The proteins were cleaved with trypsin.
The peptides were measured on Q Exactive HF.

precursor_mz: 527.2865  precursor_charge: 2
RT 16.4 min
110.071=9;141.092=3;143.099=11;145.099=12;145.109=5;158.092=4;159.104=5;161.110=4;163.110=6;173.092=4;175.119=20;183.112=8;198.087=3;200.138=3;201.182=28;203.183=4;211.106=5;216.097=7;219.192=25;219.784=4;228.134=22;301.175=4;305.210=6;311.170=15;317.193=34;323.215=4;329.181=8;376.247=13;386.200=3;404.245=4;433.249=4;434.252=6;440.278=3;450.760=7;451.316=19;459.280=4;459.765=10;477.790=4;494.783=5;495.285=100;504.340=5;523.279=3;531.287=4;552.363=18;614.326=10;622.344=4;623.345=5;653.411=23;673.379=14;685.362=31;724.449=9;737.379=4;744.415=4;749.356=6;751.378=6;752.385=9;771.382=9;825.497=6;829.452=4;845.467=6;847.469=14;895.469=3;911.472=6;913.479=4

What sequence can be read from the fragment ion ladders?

The 2+ precursor at m/z 527.2865 corresponds to a neutral mass of 1052.558 Da.

Here is the y series, read from the C-terminus and starting from water plus a proton (19.018):
y1 175.119: +156.101 = R
y3 317.193: +142.074 = perhaps A + A
y5 531.287: +214.094 = a gap that fits D + V (order open)
What is left from the last y ion to MH+: 522.28 = a gap that fits A + M(+15.99), or M + S, after taking off the terminal +304.21 (order open)

b fragments, read from the N-terminus, starting with one proton (1.007):
b1 376.247: +375.240 = A with the terminal +304.21
b2 523.279: +147.032 = M(+15.99)
b3 622.344: +99.065 = V
b4 737.379: +115.035 = D
Going from the last b ion to the whole peptide (MH+ minus water): 298.18 = a gap, left open

That gives [iTRAQ8plex]-AM[Oxidation]VD{142.074}R; these steps do not settle the rest.

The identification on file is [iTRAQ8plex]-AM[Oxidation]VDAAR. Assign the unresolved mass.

AA weighs 142.074, for the gap of 142.074.
Total: 1052.559 Da calculated, 1052.558 Da from the precursor.

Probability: 0.95
Interpreted peaks:
- 158.092: y_1-NH3
- 175.119: y_1
- 305.210: tag ion
- 317.193: y_3
- 376.247: b_1
- 495.285: a_2
- 523.279: b_2
- 531.287: y_5
- 614.326: y_6-CH4SO
- 622.344: b_3
- 673.379: b_4-CH4SO
- 737.379: b_4
- 744.415: b_5-CH4SO